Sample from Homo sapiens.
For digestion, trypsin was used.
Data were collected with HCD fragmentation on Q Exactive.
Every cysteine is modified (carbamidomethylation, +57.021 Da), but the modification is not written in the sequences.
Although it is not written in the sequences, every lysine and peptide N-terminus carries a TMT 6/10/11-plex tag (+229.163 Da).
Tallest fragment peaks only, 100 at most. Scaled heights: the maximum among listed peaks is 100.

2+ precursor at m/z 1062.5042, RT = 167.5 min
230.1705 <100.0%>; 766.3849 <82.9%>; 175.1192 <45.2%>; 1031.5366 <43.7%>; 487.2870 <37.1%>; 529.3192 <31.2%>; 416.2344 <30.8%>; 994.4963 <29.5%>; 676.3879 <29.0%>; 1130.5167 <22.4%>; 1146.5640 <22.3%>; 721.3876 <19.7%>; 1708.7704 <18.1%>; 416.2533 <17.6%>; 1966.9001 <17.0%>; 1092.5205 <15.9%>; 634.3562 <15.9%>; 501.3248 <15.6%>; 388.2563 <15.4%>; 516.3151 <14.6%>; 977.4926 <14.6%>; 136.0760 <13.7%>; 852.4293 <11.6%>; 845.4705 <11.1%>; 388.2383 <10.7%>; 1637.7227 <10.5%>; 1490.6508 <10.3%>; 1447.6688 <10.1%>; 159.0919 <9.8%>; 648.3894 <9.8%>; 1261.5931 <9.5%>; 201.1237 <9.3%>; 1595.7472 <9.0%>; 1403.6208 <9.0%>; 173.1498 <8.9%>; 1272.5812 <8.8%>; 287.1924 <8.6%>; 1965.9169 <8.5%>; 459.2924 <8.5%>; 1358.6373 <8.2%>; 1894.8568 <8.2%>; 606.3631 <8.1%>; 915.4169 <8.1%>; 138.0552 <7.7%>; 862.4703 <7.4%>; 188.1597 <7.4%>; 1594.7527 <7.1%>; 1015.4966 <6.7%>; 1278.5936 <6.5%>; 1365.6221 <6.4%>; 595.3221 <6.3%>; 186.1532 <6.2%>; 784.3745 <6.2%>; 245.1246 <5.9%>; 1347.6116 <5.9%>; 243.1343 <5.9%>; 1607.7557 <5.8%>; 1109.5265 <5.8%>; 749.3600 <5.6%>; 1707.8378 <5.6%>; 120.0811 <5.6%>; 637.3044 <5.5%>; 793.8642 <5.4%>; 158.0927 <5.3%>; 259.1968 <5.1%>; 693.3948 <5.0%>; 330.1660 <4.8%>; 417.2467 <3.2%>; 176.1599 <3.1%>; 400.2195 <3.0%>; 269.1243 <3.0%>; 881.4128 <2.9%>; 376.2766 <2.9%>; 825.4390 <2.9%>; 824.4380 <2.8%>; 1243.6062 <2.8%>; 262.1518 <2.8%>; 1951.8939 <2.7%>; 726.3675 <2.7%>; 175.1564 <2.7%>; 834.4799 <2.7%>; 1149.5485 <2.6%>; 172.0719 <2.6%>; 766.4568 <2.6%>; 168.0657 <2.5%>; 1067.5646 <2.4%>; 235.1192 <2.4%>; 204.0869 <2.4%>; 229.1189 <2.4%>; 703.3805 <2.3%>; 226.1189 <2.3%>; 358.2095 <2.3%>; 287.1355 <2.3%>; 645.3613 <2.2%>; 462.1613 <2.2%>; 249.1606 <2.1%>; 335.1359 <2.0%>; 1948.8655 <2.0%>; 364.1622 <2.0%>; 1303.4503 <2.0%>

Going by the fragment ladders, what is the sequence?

The 2+ precursor ion, m/z 1062.5042, has neutral mass 2122.994 Da.

Reading from the C-terminal end, the y series starts at water plus a proton (19.018):
y1 175.1192: +156.1014 = R
y2 262.1518: +87.0326 = S
y ion 595.3221: +333.1703 = an unresolved gap
y ion 766.3849: +171.0628 = a gap consistent with G + N
y ion 881.4128: +115.0279 = D
y ion 994.4963: +113.0835 = L/I
y ion 1109.5265: +115.0302 = D
y ion 1272.5812: +163.0547 = Y
y ion 1403.6208: +131.0396 = M
y ion 1490.6508: +87.0300 = S
y ion 1637.7227: +147.0719 = F
y ion 1708.7704: +71.0477 = A
Delta (MH+ - last y): 415.23 = W with the terminal +229.16

b series, N-terminal end first, starting from the mass of a proton (1.007):
b1 416.2533: +415.2460 = W with the terminal +229.16
b2 487.2870: +71.0337 = A
b3 634.3562: +147.0692 = F
b4 721.3876: +87.0314 = S
b5 852.4293: +131.0417 = M
b6 1015.4966: +163.0673 = Y
b7 1130.5167: +115.0201 = D
b8 1243.6062: +113.0895 = L/I
b9 1358.6373: +115.0311 = D

Sequence with mass gaps: WAFSMYDLD{171.0628}{333.1703}SR. L = Leu or Ile.

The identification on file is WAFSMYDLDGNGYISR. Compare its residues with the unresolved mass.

171.0628 = GN (calculated 171.064)
333.1703 = GYI (calculated 333.169)
Peptide mass: 2122.999 Da (calculated).

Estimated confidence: 0.99
Ions assigned: immonium F at 120.0811 | immonium Y at 136.0760 | y1-NH3 at 158.0927 | immonium W at 159.0919 | internal-GN at 172.0719 | y1 at 175.1192 | internal-IS at 201.1237 | internal-DL at 229.1189 | tag ion at 230.1705 | y2-NH3 at 245.1246 | y2 at 262.1518 | internal-NGY at 335.1359 | y3-NH3 at 358.2095 | a1 at 388.2563 | b1 at 416.2533 | a2 at 459.2924 | b2 at 487.2870 | y5 at 595.3221 | a3 at 606.3631 | b3 at 634.3562 | a4 at 693.3948 | b4-H2O at 703.3805 | b4 at 721.3876 | y7-NH3 at 749.3600 | y7 at 766.3849 | a5 at 824.4380 | a5+i at 825.4390 | b5 at 852.4293 | y8 at 881.4128 | y9 at 994.4963 | b6 at 1015.4966 | y10 at 1109.5265 | b7 at 1130.5167 | b8 at 1243.6062 | y11 at 1272.5812 | b9 at 1358.6373 | y12 at 1403.6208 | y13 at 1490.6508 | y14 at 1637.7227 | y15 at 1708.7704
Likely interfering peptide: GELFWDDGESLEVLER [z=2] - b2 at 416.2344 | y3 at 417.2467 | y4 at 516.3151 | b3 at 529.3192 | y5 at 645.3613 | b4 at 676.3879 | y7 at 845.4705 | b5 at 862.4703 | b6 at 977.4926 | y9 at 1031.5366 | b7 at 1092.5205 | y10 at 1146.5640 | b8 at 1149.5485 | y11 at 1261.5931 | b9 at 1278.5936 | b10 at 1365.6221 | y12 at 1447.6688 | b12 at 1607.7557